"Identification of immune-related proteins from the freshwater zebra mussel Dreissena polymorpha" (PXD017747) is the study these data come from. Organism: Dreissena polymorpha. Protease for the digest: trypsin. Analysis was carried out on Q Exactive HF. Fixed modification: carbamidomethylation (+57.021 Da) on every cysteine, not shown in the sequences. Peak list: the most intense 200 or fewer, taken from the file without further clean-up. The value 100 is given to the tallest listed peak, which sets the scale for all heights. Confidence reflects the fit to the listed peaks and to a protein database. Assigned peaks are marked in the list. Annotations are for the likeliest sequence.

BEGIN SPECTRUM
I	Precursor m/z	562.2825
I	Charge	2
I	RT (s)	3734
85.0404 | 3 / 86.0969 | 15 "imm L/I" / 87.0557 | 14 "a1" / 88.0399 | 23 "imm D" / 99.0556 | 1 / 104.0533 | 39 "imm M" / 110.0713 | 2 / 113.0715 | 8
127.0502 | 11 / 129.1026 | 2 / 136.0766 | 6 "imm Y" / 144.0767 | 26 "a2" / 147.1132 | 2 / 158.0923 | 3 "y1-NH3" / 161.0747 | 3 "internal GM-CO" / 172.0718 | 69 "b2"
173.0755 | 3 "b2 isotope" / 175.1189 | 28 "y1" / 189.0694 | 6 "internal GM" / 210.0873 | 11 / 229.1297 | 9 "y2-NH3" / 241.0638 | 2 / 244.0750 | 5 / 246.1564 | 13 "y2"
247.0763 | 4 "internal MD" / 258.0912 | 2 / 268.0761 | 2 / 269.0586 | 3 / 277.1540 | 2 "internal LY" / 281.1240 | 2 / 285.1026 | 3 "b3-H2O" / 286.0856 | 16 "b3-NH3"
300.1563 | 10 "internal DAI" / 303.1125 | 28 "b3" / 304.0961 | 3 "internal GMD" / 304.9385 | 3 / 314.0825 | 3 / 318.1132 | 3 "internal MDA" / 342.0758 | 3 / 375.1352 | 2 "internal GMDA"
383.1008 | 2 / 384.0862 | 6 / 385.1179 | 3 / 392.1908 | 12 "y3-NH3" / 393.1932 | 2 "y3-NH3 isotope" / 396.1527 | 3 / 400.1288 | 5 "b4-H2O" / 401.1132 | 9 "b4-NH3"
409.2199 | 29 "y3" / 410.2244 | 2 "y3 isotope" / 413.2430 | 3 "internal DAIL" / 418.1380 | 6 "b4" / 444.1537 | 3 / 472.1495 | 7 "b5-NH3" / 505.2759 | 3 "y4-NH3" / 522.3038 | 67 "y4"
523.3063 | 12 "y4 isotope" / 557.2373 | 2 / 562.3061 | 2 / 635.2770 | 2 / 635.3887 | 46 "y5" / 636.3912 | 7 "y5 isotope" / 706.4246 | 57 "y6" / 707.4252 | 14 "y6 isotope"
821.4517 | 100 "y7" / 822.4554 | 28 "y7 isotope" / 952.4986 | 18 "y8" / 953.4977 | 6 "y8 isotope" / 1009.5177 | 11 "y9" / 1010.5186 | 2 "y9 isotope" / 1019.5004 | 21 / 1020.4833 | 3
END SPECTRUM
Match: NGMDAILYAR - almost certain, 99%
Modified residues: none | Precursor mass error: +1.1 ppm | Bonds covered: 9 of 9 | Order not fixed by the main ion series: none